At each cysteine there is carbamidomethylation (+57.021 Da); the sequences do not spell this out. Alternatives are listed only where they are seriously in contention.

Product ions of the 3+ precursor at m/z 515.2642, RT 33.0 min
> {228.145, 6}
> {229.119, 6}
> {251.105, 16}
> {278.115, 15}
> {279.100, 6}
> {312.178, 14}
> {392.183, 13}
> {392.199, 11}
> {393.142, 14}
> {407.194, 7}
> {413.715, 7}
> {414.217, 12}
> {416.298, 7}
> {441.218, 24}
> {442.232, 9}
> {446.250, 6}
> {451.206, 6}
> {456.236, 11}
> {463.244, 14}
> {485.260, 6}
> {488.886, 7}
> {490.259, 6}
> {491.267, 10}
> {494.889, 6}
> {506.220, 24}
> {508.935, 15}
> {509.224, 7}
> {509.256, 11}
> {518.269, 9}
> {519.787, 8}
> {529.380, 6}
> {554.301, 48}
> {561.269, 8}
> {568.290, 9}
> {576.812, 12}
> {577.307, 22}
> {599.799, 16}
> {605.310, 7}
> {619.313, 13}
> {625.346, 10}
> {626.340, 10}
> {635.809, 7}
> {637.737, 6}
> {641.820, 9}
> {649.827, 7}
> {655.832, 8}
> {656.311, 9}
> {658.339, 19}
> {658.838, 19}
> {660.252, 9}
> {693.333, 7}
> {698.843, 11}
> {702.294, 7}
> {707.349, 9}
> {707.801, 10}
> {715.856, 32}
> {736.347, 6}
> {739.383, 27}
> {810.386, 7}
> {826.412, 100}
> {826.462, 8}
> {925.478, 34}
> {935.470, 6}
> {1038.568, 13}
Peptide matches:
1) IDYNLVSNAIEHR, 99%
Elemental formula: C67H106N20O22
Precursor error: -5.4 ppm
Explained intensity: 59%
Bonds covered: 11 of 12
Neutral mass: 1542.771 Da
Fragment matches:
y2 +HR	312.178
y3 +E	441.218
y4 +I	554.301
y5 +A	625.346
y6 +N	739.383
y7 +S	826.412
y7²⁺	413.715
y8 +V	925.478
y8²⁺	463.244
y9 +L	1038.568
y9²⁺	519.787
y10²⁺ +N	576.812
y11²⁺ +Y	658.339
y12²⁺ +D	715.856
b2 +ID	229.119
b3 +Y	392.183
b4 +N	506.220
b5 +L	619.313
y10-NH3²⁺	568.290
y11-NH3²⁺	649.827
y12-NH3²⁺	707.349
precursor-H2O³⁺	509.256
int(YN)	278.115
int(DYN)	393.142
y11²⁺ isotope	658.838

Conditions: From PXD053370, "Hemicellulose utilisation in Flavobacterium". Species sampled: Flavobacterium sp. F52. Recorded for this sample: strain: DSM2064 (UW101); material: whole cells; medium: minimal A medium with xyloglucan. Protease: trypsin. Instrument of acquisition: Orbitrap Fusion.